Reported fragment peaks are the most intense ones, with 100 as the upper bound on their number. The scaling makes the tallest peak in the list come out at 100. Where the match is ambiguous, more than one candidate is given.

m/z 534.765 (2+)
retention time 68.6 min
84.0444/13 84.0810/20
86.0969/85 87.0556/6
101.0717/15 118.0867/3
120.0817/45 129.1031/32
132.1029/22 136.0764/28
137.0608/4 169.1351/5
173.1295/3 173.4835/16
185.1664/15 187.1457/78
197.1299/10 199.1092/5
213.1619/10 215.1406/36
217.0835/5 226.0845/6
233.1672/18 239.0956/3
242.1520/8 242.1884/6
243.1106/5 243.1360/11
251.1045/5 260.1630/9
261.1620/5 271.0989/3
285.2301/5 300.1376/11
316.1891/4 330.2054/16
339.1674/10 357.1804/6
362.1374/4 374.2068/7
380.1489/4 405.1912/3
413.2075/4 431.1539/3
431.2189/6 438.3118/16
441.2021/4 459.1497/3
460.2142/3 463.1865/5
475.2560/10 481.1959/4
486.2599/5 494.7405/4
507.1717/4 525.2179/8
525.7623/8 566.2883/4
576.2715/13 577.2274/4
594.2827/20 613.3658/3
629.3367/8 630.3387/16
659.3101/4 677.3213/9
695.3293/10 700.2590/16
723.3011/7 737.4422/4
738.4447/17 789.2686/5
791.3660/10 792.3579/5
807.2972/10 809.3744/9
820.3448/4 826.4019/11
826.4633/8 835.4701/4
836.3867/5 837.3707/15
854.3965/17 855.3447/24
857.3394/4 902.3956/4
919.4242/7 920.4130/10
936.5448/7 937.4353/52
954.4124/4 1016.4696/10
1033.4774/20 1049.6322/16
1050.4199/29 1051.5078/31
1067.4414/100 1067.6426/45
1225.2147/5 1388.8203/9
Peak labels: 132.1029 = y1 +L; 260.1630 = y2 +Q; 374.2068 = y3 +N; 475.2560 = y4 +T; 854.3965 = y7 +TDY; 215.1406 = b2 +TL; 316.1891 = b3 +T; 431.2189 = b4 +D; 594.2827 = b5 +Y; 695.3293 = b6 +T; 809.3744 = b7 +N; 937.4353 = b8 +Q; 242.1520 = y2-18; 243.1360 = y2-17; 357.1804 = y3-17; 836.3867 = y7-18; 837.3707 = y7-17; 197.1299 = b2-18; 413.2075 = b4-18; 576.2715 = b5-18; 677.3213 = b6-18; 791.3660 = b7-18; 919.4242 = b8-18; 920.4130 = b8-17; 187.1457 = a2; 566.2883 = a5; 525.7623 = precursor-18^2; 362.1374 = internal TDY-18; 380.1489 = internal TDY; 481.1959 = internal TDYT; 84.0444 = immonium Q-17; 86.0969 = immonium L/I; 87.0556 = immonium N; 101.0717 = immonium Q; 136.0764 = immonium Y
Candidates:
1. TLTDYTNQL: 0.99
Modified residues: none
Formula: C46H73N11O18
Monoisotopic mass: 1067.5135 Da
Explained intensity: 43%
Protein match: DCC-interacting protein 13-beta (APPL2, Q8NEU8)
Protein positions: 32-40
Taxon: Homo sapiens
Neutral mass: 1067.515 Da
Residues the ladder does not order: T1-L2

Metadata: The sample analysed here came from Homo sapiens. Digestion protocol: none (no protease). The mass spectrometer used for acquisition was Orbitrap Fusion.